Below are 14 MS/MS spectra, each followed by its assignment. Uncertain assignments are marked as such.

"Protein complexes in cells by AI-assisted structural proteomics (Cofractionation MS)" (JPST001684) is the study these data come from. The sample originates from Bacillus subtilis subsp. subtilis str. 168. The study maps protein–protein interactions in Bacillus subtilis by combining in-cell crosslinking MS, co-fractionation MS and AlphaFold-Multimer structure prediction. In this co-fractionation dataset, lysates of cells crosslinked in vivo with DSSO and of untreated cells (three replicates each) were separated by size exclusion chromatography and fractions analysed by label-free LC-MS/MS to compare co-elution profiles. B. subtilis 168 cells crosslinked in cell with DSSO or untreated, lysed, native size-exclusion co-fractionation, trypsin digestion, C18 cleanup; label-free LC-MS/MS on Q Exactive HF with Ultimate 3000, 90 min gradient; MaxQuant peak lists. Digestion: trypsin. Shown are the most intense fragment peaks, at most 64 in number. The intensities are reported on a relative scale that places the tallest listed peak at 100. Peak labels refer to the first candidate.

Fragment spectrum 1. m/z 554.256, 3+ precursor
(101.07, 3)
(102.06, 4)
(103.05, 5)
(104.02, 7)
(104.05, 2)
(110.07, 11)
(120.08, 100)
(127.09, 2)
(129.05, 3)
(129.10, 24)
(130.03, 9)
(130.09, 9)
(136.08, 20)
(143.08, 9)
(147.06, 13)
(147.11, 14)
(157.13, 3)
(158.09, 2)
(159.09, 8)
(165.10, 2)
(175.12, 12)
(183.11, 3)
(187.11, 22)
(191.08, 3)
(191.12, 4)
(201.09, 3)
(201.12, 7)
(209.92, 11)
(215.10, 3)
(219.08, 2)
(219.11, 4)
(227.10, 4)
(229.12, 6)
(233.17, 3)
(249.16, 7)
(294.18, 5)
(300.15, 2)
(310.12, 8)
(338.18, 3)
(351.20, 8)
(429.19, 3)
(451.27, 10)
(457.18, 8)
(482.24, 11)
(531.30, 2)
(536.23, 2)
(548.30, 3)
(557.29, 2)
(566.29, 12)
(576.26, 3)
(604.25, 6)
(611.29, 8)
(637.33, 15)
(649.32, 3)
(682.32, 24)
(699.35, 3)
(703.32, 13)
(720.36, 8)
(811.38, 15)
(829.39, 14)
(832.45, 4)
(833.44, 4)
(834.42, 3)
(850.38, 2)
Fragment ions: imm H at 110.07 | imm F at 120.08 | imm Y at 136.08 | y1-NH3+ at 158.09 | y1+ at 175.12 | internal-DL-CO at 201.12 | internal-DL at 229.12 | internal-ADL at 300.15 | b3+ at 310.12 | y2+ at 338.18 | y3+ at 451.27 | b4+ at 457.18 | y4+ at 566.29 | a5+ at 576.26 | b5+ at 604.25 | y5+ at 637.33 | b6+ at 703.32 | y6+ at 811.38 | b7+ at 850.38
Proposed sequence: N[+0.9840]GHFFVFC[+71.0371]ADLYR (90%)
Protein match: FMN reductase (NADPH) (nfrA1, P39605); Protein positions: 73-85

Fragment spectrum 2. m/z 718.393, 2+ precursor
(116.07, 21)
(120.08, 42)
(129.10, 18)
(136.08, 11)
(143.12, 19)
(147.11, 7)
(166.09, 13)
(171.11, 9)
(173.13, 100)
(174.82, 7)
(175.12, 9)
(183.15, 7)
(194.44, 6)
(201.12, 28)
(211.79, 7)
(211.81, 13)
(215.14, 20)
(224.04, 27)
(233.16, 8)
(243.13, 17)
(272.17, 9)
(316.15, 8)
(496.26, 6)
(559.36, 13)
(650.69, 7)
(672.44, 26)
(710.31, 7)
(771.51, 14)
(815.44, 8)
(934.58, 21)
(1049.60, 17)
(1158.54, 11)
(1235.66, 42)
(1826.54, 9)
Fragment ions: imm Y at 136.08 | a2+ at 173.13 | b2+ at 201.12 | internal-IT at 215.14 | b3+ at 316.15 | y5+ at 559.36 | y6+ at 672.44 | y7+ at 771.51 | y8+ at 934.58 | y9+ at 1049.60 | y11+ at 1235.66
Proposed sequence: TVDADYVLITVGR[+14.0157] (30%)

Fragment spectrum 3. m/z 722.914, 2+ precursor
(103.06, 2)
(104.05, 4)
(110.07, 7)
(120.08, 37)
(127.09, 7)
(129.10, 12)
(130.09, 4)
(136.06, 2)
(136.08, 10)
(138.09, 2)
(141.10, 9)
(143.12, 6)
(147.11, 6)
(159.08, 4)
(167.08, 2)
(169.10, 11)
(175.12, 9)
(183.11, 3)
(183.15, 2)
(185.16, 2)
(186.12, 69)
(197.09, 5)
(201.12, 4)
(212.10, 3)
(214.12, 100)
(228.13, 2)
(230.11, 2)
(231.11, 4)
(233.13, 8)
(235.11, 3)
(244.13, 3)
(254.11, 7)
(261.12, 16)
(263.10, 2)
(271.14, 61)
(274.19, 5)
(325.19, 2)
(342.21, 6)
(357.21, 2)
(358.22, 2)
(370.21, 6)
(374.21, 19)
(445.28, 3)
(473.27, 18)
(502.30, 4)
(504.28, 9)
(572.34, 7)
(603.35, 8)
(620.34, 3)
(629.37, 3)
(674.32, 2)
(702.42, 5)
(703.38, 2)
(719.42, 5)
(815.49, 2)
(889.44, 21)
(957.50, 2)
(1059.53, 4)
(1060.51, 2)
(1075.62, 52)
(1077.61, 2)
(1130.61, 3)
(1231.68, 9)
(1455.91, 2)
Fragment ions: imm F at 120.08 | y1-H2O+ at 129.10 | y1-NH3+ at 130.09 | imm Y at 136.08 | y1+ at 147.11 | a2+ at 186.12 | b2-NH3+ at 197.09 | b2+ at 214.12 | internal-PY-CO at 233.13 | y2+ at 244.13 | b3-NH3+ at 254.11 | internal-PY at 261.12 | b3+ at 271.14 | a4+ at 342.21 | y3+ at 357.21 | b4+ at 370.21 | internal-PYI at 374.21 | internal-VPYI at 473.27 | y4+ at 504.28 | internal-PYIVV at 572.34 | y5+ at 603.35 | y6+ at 702.42 | y7+ at 815.49 | y9+ at 1075.62
Proposed sequence: NVGVPYIVVFLN[-17.0265]K (75%)

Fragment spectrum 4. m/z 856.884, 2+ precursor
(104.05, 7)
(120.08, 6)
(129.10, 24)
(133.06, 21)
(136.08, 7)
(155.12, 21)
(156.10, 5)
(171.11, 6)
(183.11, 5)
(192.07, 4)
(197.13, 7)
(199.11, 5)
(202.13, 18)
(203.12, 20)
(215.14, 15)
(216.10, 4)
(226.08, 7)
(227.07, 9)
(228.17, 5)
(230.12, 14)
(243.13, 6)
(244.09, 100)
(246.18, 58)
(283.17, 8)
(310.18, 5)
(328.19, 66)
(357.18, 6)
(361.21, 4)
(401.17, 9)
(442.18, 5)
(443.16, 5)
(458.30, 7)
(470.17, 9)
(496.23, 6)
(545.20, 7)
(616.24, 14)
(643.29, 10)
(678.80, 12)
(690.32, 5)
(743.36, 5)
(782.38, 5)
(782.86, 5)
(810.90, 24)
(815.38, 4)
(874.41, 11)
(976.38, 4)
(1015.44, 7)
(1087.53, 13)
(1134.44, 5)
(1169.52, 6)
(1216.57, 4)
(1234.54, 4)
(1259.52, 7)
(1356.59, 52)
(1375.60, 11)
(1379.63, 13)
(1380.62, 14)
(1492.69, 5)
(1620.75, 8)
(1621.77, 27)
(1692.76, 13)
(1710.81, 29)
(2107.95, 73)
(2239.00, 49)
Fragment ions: imm F at 120.08 | y1-H2O+ at 129.10 | imm Y at 136.08 | a2+ at 216.10 | b2-H2O+ at 226.08 | b2-NH3+ at 227.07 | b2+ at 244.09 | y2+ at 310.18 | b3+ at 357.18 | y4+ at 496.23 | y11++ at 678.80 | y8+ at 1015.44 | y11+ at 1356.59
Proposed sequence: DQLPTE[+14.0157]DEQFDAYK (35%)

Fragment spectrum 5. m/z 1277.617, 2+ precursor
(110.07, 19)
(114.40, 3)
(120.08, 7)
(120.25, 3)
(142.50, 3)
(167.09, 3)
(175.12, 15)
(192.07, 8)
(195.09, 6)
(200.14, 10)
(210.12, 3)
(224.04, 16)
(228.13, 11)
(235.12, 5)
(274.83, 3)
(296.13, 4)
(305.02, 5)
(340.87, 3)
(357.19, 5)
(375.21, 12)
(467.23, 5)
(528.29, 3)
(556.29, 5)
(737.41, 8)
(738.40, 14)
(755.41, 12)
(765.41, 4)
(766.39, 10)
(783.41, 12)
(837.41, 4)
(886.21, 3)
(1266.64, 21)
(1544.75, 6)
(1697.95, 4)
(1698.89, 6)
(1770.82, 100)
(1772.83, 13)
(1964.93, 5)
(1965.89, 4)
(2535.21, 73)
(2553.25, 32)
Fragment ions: imm H at 110.07 | imm F at 120.08 | internal-GH-CO at 167.09 | y1+ at 175.12 | internal-GH at 195.09 | a2+ at 200.14 | b2-H2O+ at 210.12 | b2+ at 228.13 | internal-HP at 235.12 | internal-TGH at 296.13 | b3-H2O+ at 357.19 | b3+ at 375.21 | y3+ at 467.23 | b7-H2O+ at 765.41 | b7-NH3+ at 766.39 | b7+ at 783.41 | y6+ at 837.41 | y10+ at 1266.64 | y12+ at 1544.75 | y14+ at 1770.82 | y16+ at 1964.93 | precursor+ at 2553.25
Proposed sequence: QVFLTGHPEYDTNTLLQEYER at M+1 (90%)
Formula: C114H169N29O38; Bonds covered: 9 of 20; Protein match: Homoserine O-acetyltransferase (metAA, P54167); Protein positions: 229-249

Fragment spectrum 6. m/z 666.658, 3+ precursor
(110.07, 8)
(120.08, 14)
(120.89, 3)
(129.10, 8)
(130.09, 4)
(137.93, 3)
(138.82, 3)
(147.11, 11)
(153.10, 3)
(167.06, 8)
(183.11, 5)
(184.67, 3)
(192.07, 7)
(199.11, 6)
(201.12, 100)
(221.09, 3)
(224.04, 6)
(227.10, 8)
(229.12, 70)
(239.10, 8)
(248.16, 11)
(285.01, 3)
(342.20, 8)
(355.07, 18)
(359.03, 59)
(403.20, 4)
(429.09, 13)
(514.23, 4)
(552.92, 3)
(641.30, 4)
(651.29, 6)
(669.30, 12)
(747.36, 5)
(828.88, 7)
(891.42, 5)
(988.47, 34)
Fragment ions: imm H at 110.07 | imm F at 120.08 | y1-H2O+ at 129.10 | y1-NH3+ at 130.09 | y1+ at 147.11 | internal-PE-CO at 199.11 | a2+ at 201.12 | internal-PE at 227.10 | b2+ at 229.12 | y2+ at 248.16 | b3+ at 342.20 | internal-PEGFTH at 669.30 | y7+ at 747.36 | y16++ at 828.88 | y9+ at 891.42 | y10+ at 988.47
Proposed sequence: DLLPEGFTHPGSPN[-17.0265]GTFTK (35%)

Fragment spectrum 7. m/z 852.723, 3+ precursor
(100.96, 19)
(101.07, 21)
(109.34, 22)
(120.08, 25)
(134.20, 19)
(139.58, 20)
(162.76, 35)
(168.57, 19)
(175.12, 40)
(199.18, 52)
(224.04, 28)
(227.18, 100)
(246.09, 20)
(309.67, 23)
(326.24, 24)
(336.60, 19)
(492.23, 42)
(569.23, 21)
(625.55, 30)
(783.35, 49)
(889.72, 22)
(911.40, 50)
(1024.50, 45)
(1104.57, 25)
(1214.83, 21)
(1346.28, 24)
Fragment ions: no ion series assigned
Proposed sequence: unknown

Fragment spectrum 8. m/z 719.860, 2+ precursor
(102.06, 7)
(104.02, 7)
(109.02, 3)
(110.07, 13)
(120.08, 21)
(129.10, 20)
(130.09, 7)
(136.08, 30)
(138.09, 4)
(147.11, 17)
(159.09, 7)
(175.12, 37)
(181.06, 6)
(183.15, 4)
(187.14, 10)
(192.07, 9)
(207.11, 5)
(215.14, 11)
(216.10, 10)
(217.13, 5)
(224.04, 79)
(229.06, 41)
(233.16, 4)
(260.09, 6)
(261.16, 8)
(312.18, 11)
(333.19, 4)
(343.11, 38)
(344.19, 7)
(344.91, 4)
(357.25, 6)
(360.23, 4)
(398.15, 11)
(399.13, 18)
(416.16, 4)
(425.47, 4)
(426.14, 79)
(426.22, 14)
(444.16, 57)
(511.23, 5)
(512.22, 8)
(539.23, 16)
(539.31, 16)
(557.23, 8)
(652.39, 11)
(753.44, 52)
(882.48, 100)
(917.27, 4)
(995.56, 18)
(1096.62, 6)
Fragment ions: imm E at 102.06 | imm H at 110.07 | y1+ at 175.12 | internal-TI-CO at 187.14 | internal-TI at 215.14 | internal-NT at 216.10 | b2+ at 229.06 | y2+ at 312.18 | b3+ at 343.11 | a4+ at 416.16 | b4-H2O+ at 426.14 | y3+ at 426.22 | b4+ at 444.16 | b5-H2O+ at 539.23 | y4+ at 539.31 | b5+ at 557.23 | y5+ at 652.39 | y6+ at 753.44 | y7+ at 882.48 | y8+ at 995.56 | y9+ at 1096.62
Proposed sequence: MN[-17.0265]NTIETILNHR (65%)

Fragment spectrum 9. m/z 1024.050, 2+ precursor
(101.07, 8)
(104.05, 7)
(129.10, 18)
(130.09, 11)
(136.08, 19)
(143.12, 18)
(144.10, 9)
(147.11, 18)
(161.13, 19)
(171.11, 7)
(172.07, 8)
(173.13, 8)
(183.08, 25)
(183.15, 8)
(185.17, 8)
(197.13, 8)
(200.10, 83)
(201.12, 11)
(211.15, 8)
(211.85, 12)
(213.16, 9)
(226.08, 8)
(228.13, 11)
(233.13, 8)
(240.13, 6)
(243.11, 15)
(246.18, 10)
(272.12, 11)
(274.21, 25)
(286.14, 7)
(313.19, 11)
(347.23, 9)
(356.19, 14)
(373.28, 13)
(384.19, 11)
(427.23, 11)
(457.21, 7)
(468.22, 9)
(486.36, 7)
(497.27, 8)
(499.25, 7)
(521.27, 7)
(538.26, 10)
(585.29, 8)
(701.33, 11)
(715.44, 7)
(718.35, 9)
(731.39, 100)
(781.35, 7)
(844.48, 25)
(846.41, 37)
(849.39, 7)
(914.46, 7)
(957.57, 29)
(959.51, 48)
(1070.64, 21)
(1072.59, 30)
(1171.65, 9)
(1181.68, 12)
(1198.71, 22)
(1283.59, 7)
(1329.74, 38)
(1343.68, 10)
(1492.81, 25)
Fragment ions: no ion series assigned
Proposed sequence: no confident match

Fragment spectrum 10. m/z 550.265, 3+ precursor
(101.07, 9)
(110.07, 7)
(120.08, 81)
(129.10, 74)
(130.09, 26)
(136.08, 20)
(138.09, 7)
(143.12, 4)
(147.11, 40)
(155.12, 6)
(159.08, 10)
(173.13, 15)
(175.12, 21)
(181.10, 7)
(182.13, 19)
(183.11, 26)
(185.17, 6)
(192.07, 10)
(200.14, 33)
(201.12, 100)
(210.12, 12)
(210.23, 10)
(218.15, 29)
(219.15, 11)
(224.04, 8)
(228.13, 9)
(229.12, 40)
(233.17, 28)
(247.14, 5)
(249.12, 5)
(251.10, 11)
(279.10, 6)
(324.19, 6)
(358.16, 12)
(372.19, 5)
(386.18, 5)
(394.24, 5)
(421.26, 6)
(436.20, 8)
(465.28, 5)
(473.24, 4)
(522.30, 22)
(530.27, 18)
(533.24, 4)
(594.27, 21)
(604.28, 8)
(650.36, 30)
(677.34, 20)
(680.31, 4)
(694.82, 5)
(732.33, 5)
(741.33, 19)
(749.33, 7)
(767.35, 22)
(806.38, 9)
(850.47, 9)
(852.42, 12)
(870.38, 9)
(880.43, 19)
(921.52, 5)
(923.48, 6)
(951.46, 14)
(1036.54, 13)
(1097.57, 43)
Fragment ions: imm Q at 101.07 | imm H at 110.07 | imm F at 120.08 | y1-H2O+ at 129.10 | y1-NH3+ at 130.09 | imm Y at 136.08 | y1+ at 147.11 | a2+ at 233.17 | y7-NH3++ at 358.16 | y4+ at 372.19 | y5+ at 473.24 | y6+ at 604.28 | y12++ at 694.82 | y7+ at 732.33
Proposed sequence: FIYQDHIQMTAN[-17.0265]GK (40%)

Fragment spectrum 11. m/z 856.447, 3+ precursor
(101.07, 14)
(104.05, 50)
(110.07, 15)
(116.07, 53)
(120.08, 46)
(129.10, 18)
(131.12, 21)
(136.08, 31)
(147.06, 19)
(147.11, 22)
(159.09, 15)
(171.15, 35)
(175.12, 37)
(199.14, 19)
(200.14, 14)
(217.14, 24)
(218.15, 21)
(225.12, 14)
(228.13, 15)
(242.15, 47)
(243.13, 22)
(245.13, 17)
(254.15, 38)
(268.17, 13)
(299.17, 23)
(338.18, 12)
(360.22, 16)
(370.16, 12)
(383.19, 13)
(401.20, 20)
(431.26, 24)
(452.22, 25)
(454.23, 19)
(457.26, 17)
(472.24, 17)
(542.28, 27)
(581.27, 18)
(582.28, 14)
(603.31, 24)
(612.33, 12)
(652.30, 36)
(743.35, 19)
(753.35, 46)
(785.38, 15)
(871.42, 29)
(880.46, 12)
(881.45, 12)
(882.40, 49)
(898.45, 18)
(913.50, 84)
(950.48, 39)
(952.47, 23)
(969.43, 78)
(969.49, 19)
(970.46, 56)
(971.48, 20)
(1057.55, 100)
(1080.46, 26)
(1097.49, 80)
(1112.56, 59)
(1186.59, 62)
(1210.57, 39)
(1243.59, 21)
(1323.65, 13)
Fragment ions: y1-H2O+ at 129.10 | y1+ at 147.11 | y2-H2O+ at 200.14 | y2+ at 218.15 | b3-H2O+ at 254.15 | internal-LAN at 299.17 | y4+ at 360.22 | internal-PE[+14.0157]E at 370.16 | b4-H2O+ at 383.19 | b4+ at 401.20 | y5+ at 431.26 | b5-H2O+ at 454.23 | y9++ at 457.26 | b5+ at 472.24 | b10+ at 871.42 | y9+ at 913.50 | y11+ at 1057.55 | y12+ at 1186.59
Proposed sequence: ASLEAAGAEAVLANLEGSPE[+14.0157]EIAAAAK (20%); alternatively ASLEAAGAEAVLANLEGSPEE[+14.0157]IAAAAK (20%)
Too few site-determining ions to place the modification firmly.

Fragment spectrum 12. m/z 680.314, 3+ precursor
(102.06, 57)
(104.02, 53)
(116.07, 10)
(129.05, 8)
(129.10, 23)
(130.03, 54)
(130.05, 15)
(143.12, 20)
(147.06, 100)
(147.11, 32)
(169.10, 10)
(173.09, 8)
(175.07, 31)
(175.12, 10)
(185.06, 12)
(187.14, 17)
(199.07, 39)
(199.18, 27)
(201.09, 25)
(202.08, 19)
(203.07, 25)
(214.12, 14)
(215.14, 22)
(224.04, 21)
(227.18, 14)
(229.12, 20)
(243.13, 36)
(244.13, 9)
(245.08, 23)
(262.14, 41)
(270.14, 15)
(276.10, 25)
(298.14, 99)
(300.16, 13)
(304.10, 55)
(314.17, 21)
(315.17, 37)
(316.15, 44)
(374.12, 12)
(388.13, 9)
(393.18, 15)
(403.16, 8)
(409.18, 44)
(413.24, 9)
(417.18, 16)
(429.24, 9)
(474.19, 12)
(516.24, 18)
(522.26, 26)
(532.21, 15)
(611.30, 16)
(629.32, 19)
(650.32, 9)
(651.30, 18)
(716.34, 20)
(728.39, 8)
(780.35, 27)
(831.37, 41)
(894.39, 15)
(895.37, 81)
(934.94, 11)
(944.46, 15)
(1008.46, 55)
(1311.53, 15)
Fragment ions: imm E at 102.06 | y1-H2O+ at 129.10 | y1+ at 147.11 | a2+ at 175.07 | b2-H2O+ at 185.06 | b2+ at 203.07 | y2+ at 262.14 | b3-H2O+ at 298.14 | internal-EAV at 300.16 | internal-IEA at 314.17 | b3+ at 316.15 | internal-DEE at 374.12 | internal-VC[+71.0371]E at 403.16 | y3+ at 409.18 | internal-IEAV at 413.24 | internal-C[+71.0371]EL at 417.18 | b4+ at 429.24 | y4+ at 522.26 | internal-C[+71.0371]ELD at 532.21 | b6-H2O+ at 611.30 | b6+ at 629.32 | y5+ at 651.30 | b7+ at 728.39 | y6+ at 780.35 | y7+ at 895.37 | y8-CH4SO+ at 944.46 | y8+ at 1008.46 | y10+ at 1311.53
Proposed sequence: N[+0.9840]SLIEAVC[+71.0371]ELDEELM[+15.9949]DK (90%)
Protein match: Elongation factor G (fusA, P80868); Protein positions: 212-228

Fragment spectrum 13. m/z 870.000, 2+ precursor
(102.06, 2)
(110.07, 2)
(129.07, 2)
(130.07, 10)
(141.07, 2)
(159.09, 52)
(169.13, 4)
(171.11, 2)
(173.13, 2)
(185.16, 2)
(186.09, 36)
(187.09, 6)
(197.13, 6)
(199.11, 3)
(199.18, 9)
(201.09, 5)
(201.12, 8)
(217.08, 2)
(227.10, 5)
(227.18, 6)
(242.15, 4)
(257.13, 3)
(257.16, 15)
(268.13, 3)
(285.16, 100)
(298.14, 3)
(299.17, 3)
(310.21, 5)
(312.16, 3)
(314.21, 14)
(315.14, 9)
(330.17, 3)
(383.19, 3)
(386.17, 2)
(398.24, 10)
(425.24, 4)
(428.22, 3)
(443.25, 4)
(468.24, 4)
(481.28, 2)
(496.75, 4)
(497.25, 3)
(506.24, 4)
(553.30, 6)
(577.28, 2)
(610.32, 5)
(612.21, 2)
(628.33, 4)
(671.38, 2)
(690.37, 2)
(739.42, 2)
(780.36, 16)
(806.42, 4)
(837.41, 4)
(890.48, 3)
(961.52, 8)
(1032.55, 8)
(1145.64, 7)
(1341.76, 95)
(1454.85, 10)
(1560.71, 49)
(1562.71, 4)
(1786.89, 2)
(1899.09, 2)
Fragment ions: imm E at 102.06 | internal-PV-CO at 169.13 | internal-AV at 171.11 | internal-SL-CO at 173.13 | b2+ at 186.09 | internal-PV at 197.13 | internal-LL-CO at 199.18 | internal-SL at 201.12 | internal-LL at 227.18 | a3+ at 257.16 | b3-NH3+ at 268.13 | b3+ at 285.16 | internal-VLP at 310.21 | internal-SLL at 314.21 | b4+ at 398.24 | y4+ at 506.24 | y5+ at 577.28 | y13++ at 671.38 | y6+ at 690.37 | y8+ at 890.48 | y9+ at 961.52 | y10+ at 1032.55 | y11+ at 1145.64 | y13+ at 1341.76 | y14+ at 1454.85
Proposed sequence: NAVLPVIAASLLASE[+14.0157]EK (45%); alternatively NAVLPVIAASLLASEE[+14.0157]K (45%)
Too few site-determining ions to place the modification firmly.
Protein match: UDP-N-acetylglucosamine 1-carboxyvinyltransferase 1 (murAA, P70965); Protein positions: 23-39

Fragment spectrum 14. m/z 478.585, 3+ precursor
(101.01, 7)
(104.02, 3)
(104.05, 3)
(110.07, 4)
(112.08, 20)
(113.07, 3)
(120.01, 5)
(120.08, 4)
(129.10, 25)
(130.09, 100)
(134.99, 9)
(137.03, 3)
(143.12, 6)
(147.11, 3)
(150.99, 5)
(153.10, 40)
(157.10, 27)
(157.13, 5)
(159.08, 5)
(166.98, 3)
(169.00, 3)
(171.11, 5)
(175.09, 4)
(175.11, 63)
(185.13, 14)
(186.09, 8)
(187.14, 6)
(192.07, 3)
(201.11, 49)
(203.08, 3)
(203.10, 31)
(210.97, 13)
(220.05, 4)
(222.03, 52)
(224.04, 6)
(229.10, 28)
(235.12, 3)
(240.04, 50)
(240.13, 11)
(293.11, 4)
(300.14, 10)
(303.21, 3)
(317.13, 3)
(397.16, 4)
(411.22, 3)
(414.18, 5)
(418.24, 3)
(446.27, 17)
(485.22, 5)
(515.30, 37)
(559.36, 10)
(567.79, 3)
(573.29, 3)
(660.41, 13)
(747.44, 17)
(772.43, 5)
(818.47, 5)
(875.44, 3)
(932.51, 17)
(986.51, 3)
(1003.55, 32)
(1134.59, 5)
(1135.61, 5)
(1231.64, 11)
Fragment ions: imm M at 104.05 | y1-H2O+ at 129.10 | y1-NH3+ at 130.09 | y1+ at 147.11 | a2+ at 175.11 | b2+ at 203.10 | internal-PMA at 300.14 | y2+ at 303.21 | internal-MAN at 317.13 | internal-PMAN at 414.18 | y3+ at 446.27 | internal-PMANA at 485.22 | y4+ at 559.36 | y10++ at 567.79 | y5+ at 660.41 | y6+ at 747.44 | y7+ at 818.47 | y8+ at 932.51 | y9+ at 1003.55 | y10+ at 1134.59 | y11+ at 1231.64
Proposed sequence: TTPMANASTIE[+14.0157]RK (85%)
Formula: C59H104N18O21S; Bonds covered: 11 of 12; Protein match: Large ribosomal subunit protein uL13 (rplM, P70974); Protein positions: 3-15